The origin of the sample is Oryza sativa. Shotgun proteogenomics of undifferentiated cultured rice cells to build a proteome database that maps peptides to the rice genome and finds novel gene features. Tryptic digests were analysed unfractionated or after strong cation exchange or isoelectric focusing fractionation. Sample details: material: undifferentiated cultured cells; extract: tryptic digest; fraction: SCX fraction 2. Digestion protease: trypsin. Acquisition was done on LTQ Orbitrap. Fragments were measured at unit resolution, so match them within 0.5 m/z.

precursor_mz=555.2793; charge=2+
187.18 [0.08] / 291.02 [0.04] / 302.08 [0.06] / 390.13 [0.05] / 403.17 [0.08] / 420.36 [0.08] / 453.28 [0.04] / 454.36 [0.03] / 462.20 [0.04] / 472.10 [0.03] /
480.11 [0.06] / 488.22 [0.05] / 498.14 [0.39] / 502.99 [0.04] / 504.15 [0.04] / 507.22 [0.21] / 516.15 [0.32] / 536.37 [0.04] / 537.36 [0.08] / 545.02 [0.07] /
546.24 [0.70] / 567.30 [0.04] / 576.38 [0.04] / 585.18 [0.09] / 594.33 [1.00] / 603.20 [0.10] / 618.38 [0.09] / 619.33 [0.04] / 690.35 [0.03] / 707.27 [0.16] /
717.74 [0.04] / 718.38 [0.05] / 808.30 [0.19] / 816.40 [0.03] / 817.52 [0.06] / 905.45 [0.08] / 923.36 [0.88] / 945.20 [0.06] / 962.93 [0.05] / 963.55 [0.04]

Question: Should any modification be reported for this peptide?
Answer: Yes, the peptide carries carbamidomethylation on C8.

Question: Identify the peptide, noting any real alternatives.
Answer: SVDTISSC(cam)LK
Estimated confidence: 99%

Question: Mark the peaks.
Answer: 420.36 is y3; 507.22 is y4; 594.33 is y5; 707.27 is y6; 808.30 is y7; 923.36 is y8; 462.20 is y8^2; 187.18 is b2; 302.08 is b3; 403.17 is b4; 516.15 is b5; 603.20 is b6; 963.55 is b9; 905.45 is y8-H2O; 498.14 is b5-H2O; 585.18 is b6-H2O; 488.22 is a5; 546.24 is prec-H2O^2

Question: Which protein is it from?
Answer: Pyruvate kinase 2, cytosolic (Os12g0145700, Q2QXR8), residues 42 to 51 (shared; other genes: 1).

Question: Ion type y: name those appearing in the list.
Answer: y3, y4, y5, y6, y7 and y8.

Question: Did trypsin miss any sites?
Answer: The peptide contains none.

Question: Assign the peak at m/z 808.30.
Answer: The peak at m/z 808.30 is assigned to y7, which represents the last 7 residues (TISSCLK), charge 1+.